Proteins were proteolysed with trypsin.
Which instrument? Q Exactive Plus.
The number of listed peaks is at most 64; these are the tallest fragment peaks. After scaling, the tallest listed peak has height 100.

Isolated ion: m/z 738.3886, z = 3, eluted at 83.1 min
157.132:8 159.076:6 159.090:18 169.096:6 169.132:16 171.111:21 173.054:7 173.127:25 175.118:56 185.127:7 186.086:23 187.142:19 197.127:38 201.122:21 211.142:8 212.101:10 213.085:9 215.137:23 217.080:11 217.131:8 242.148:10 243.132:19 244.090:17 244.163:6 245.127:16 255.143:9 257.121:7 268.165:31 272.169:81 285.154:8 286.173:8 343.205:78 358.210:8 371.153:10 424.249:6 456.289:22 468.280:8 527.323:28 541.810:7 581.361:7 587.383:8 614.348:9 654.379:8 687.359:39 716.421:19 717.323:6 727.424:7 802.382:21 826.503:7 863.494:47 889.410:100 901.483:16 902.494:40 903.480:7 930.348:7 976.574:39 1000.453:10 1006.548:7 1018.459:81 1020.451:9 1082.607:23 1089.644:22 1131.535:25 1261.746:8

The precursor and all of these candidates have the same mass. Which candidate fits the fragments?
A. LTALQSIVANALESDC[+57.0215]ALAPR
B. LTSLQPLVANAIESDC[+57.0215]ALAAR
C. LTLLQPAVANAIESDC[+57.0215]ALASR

(A)

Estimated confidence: secure
What each peak is: 175.118 is y(1) | 272.169 is y(2) | 343.205 is y(3) | 456.289 is y(4) | 687.359 is y(6) | 802.382 is y(7) | 889.410 is y(8) | 1018.459 is y(9) | 1131.535 is y(10) | 215.137 is b(2) | 286.173 is b(3) | 527.323 is b(5) | 614.348 is b(6) | 727.424 is b(7) | 826.503 is b(8) | 1082.607 is b(11) | 255.143 is y(2)-NH3 | 1000.453 is y(9)-H2O | 197.127 is b(2)-H2O | 268.165 is b(3)-H2O | 187.142 is a(2) | 157.132 is int(AL-CO) | 169.096 is int(AP) | 171.111 is int(VA) | 173.127 is int(SI-CO) | 185.127 is int(AL) | 186.086 is int(AN) | 201.122 is int(SI) | 217.080 is int(ES) | 242.148 is int(LQ) | 243.132 is int(LE) | 257.121 is int(ANA) | 285.154 is int(VAN)